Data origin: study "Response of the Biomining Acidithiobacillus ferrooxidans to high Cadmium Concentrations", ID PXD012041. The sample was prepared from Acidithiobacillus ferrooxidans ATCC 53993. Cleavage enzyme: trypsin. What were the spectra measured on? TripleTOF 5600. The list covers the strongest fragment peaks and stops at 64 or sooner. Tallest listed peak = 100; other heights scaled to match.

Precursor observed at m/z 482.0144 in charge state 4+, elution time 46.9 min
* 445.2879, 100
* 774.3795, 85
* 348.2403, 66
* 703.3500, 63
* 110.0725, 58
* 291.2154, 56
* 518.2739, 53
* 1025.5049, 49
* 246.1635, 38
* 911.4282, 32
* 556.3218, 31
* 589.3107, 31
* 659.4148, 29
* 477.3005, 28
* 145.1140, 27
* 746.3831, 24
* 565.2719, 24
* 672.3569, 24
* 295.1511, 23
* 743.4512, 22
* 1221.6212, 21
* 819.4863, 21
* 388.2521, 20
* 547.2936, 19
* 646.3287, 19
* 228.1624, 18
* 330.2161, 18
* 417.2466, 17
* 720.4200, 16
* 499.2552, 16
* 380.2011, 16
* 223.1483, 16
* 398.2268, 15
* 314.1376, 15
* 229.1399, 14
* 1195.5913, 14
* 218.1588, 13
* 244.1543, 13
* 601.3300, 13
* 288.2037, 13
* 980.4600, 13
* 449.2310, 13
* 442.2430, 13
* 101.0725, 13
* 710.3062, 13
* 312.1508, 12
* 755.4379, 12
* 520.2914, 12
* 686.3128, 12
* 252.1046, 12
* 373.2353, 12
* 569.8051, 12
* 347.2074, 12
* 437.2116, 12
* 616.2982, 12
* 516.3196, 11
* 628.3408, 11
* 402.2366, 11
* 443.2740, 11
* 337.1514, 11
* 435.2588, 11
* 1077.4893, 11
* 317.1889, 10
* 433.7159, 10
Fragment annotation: 291.2154: y1 +K(+144.10), 348.2403: y2 +G, 445.2879: y3 +P, 223.1483: y3++, 347.2074: b2 +(+144.10)-TT, 518.2739: b4 +GN, 589.3107: b5 +A, 646.3287: b6 +G, 703.3500: b7 +G, 774.3795: b8 +A, 911.4282: b9 +H, 1025.5049: b10 +N, 556.3218: y4-NH3, 686.3128: b7-NH3, 1221.6212: b12-H2O, 218.1588: a1, 101.0725: immonium Q, 110.0725: immonium H
Putative peptide: (+144.10)-TTGNAGGAHNLTLQPGK(+144.10)
Estimated probability: 0.99
Runners-up: none in contention
Modifications: an iTRAQ 4-plex tag on the N-terminus and an iTRAQ 4-plex tag on K17
Formula: C76[13C]6H137N25[15N]2O26
Calculated mass: 1924.0370 Da
Share of listed intensity explained: 50%
Bonds covered: 11 of 16
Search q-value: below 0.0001
Species: Acidithiobacillus ferrooxidans
Observed mass: 1924.028 Da
Order not shown by the fragments: T1-T2, G3-N4, L11-Q14